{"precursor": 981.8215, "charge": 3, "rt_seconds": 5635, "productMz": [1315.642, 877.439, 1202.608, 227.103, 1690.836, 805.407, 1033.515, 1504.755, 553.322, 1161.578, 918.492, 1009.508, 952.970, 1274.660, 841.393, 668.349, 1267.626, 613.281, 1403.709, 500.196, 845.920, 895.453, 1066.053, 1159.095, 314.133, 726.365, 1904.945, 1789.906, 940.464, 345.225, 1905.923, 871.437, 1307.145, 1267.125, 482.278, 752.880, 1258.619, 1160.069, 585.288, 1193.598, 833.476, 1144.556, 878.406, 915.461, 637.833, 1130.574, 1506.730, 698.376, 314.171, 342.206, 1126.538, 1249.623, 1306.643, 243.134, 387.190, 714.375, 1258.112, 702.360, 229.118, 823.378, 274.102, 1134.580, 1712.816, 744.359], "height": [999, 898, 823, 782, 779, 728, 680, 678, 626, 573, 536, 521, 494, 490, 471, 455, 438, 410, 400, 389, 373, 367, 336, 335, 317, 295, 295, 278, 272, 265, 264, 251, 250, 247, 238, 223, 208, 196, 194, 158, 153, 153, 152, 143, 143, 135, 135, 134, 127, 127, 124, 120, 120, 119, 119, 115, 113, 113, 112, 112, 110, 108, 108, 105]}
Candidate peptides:
1. EALPESGELLDVWTELQDIHDAHGLR	99%
PTMs: none | Mass error: +0.6 ppm | Measured neutral mass: 2942.443 Da
Assignments: PE internal 227.103, LD internal 229.118, EL internal 243.134, ESG internal 274.102, PES internal 314.133, b3 314.171, LLD internal 342.206, y3 345.225, SGEL internal 387.190, y4 482.278, PESGE internal 500.196, y5 553.322, PESGEL internal 613.281, y11^2 637.833, y6 668.349, y12^2 702.360, y13-NH3^2 744.359, y13^2 752.880, y7 805.407, y14^2 845.920, y23^3 877.439, y15^2 895.453, y8 918.492, y16^2 952.970, y17^2 1009.508, y9 1033.515, y18^2 1066.053, y19^2 1130.574, y10-NH3 1144.556, y20^2 1159.095, y10 1161.578, y21-H2O^2 1193.598, y21^2 1202.608, y22-H2O^2 1258.112, y22-NH3^2 1258.619, y22^2 1267.125, y22^2 isotope 1267.626, y11 1274.660, y23-H2O^2 1306.643, y23-NH3^2 1307.145, y23^2 1315.642, y12 1403.709, y13 1504.755, y14 1690.836, y15 1789.906, y16 1904.945

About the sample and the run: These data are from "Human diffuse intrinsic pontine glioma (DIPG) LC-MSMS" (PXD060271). Source species: Homo sapiens. Digestion protease: trypsin. Note that the data were acquired on Q Exactive HF with HCD fragmentation.